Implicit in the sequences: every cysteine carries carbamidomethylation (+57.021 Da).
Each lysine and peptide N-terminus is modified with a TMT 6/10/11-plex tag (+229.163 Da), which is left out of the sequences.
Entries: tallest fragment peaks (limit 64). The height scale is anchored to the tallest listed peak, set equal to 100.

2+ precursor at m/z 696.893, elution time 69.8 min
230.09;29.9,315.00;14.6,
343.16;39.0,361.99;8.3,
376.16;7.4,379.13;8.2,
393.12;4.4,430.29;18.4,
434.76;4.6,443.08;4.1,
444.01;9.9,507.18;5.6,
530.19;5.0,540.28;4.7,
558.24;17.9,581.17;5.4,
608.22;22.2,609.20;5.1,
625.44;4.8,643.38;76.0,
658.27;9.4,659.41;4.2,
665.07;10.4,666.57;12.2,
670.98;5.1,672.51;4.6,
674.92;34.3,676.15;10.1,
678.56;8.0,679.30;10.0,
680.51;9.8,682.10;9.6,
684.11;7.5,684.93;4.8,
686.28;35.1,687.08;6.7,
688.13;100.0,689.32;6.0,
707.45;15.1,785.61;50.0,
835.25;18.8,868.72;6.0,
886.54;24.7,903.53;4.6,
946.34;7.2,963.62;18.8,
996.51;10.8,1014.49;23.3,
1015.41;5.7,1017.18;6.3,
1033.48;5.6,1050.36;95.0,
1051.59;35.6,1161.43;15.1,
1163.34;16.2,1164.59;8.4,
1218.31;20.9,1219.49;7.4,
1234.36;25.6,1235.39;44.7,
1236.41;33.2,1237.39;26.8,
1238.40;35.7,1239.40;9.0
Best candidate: LSQQVTQFGR
Reliability: firm
Could also be: none
Modifications: only the fixed ones | Elemental formula: C58[13C]4H102N17[15N]O18 | Theoretical neutral mass: 1391.7724 Da | Share of listed intensity explained: 51% | Protein's organism: Mus musculus | Order taken from the database: G9-R10
Peak labels:
* 315.00 = a1
* 343.16 = b1
* 361.99 = y3-NH3
* 379.13 = y3
* 430.29 = b2
* 507.18 = y4
* 530.19 = a3
* 540.28 = b3-H2O
* 558.24 = b3
* 608.22 = y5
* 609.20 = y5 isotope
* 658.27 = a4
* 686.28 = b4
* 687.08 = b4 isotope
* 688.13 = prec-H2O++
* 707.45 = y6
* 785.61 = b5
* 835.25 = y7
* 886.54 = b6
* 946.34 = y8-NH3
* 963.62 = y8
* 996.51 = b7-H2O
* 1014.49 = b7
* 1015.41 = b7 isotope
* 1033.48 = y9-NH3
* 1050.36 = y9
* 1161.43 = b8

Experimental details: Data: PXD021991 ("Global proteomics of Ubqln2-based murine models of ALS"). Species in the dataset: Homo sapiens and Mus musculus. The sample: material: hippocampus; tmt channels: Ubqln2 knockout and wild type littermates mixed; method: TMT10-plex SPS-MS3, Orbitrap Fusion; fraction: 10. The digesting enzyme was trypsin. Tandem mass spectra were obtained by CID. The fragment scans are low resolution (about ±0.5 m/z).